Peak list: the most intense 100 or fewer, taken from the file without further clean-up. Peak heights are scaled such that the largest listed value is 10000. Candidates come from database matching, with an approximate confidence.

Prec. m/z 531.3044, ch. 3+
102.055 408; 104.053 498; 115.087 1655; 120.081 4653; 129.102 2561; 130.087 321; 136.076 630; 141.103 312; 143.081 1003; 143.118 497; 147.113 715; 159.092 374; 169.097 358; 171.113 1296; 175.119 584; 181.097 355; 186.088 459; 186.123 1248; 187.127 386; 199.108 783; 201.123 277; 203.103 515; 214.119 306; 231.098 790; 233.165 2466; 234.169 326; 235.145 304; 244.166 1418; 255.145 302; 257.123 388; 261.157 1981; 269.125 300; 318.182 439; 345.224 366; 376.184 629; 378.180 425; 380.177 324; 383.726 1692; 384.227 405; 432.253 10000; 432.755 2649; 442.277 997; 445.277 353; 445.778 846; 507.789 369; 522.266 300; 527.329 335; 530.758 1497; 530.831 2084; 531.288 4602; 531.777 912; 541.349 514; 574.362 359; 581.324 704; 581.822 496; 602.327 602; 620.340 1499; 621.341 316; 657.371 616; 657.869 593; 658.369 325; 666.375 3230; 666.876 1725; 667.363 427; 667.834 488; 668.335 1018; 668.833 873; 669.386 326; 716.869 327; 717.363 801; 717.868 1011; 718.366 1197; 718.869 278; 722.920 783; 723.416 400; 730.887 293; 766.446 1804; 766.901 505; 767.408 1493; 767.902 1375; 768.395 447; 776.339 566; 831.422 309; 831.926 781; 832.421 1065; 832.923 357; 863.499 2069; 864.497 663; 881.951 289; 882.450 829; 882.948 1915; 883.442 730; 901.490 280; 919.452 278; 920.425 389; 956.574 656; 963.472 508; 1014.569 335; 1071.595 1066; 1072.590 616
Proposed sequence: FLGLFGIRPSKN[+0.9840]NK
Confidence: 0.65
Other contenders: FLGLFGIRPSKNN[+0.9840]K 0.35
The fragments leave the site open.
Protein match: RNP-1 like RNA-binding protein (Amuc_0967, B2UQR4)
Organism: Akkermansia muciniphila
Precursor neutral mass: 1590.891 Da
Matched peaks for the first candidate: immonium F at 120.081, b12²⁺ at 666.375, y1-H2O at 129.102, a2 at 233.165, b2 at 261.157, b12²⁺ 13C at 666.876, b10-NH3 at 1071.595, y13²⁺ at 722.920, y1 at 147.113, y10²⁺ at 581.324, y3 at 376.184, b10-NH3 13C at 1072.590, b12-H2O²⁺ at 657.371, b12-H2O²⁺ 13C at 657.869, y10²⁺ 13C at 581.822, b3 at 318.182, y13²⁺ 13C at 723.416, y9²⁺ at 507.789, y9 at 1014.569, a2 13C at 234.169, b12-H2O²⁺ 13C2 at 658.369, y1-NH3 at 130.087

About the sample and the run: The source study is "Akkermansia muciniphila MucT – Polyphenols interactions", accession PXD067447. The sample originates from Akkermansia muciniphila ATCC BAA-835. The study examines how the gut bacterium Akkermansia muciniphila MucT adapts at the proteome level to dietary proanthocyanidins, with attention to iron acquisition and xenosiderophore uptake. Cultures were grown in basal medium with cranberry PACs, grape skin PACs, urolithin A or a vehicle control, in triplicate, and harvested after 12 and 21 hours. Enzyme: trypsin. Fragmentation was carried out by HCD, with Orbitrap Exploris 480 as the instrument.